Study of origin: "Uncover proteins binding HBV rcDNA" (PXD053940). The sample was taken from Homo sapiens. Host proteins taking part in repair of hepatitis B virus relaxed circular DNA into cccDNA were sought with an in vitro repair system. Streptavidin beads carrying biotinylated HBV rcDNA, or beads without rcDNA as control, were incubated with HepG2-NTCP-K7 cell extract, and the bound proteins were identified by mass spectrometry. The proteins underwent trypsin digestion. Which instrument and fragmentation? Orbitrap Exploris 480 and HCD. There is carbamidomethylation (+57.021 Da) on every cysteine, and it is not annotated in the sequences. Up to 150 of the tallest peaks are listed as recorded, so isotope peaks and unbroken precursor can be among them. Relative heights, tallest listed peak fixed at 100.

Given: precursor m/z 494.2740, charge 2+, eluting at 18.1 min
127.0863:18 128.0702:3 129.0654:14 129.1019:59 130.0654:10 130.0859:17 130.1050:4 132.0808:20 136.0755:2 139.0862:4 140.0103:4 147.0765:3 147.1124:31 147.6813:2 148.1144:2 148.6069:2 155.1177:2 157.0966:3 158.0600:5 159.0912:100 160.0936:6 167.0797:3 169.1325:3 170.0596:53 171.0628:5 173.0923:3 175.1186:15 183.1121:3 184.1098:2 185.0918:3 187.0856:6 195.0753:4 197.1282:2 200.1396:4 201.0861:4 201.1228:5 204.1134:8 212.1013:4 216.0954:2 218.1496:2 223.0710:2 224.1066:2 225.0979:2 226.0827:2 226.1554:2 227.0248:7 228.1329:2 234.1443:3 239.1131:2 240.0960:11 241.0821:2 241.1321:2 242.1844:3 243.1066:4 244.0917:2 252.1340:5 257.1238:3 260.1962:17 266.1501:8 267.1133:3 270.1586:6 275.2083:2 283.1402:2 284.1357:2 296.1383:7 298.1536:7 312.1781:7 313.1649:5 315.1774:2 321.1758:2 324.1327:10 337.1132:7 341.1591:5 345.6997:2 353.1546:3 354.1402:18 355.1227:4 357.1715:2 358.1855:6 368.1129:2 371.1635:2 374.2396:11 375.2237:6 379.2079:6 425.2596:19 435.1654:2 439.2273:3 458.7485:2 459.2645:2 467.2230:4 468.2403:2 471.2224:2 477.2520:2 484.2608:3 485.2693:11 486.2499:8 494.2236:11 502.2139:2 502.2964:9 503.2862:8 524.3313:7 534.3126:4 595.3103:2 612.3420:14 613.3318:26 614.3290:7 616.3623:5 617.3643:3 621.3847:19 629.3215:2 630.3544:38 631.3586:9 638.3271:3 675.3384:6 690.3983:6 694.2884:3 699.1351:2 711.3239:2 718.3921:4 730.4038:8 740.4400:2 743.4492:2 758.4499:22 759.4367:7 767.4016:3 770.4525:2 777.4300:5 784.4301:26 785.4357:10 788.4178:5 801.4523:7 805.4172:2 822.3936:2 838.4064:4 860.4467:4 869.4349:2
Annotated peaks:
y1-H2O 129.10
y1-NH3 130.09
y1-H2O iso1 130.11
y1 147.11
y1 iso1 148.11
imm W 159.09
imm W iso1 160.09
y2-H2O 242.18
y2 260.20
b2-NH3 341.16
b2 358.19
int. QQN 371.16
y3 374.24
precursor-H2O++ 485.27
y4 502.30
y5-NH3 613.33
y5 630.35
y5 iso1 631.36
b5-NH3 711.32
y6-NH3 784.43
y6-NH3 iso1 785.44
y6 801.45
Peptide call: WK(carb)QQNLK (confidence 0.85)
Modifications: carbamylation on K2
Chemical formula: C44H70N14O12
Precursor mass error: +3.7 ppm
Share of listed intensity explained: 39%
Cleavages seen: 6 of 6
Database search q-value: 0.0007
Protein: Villin-1 (VIL1, P09327)
Neutral mass: 986.533 Da
Order not shown by the fragments: none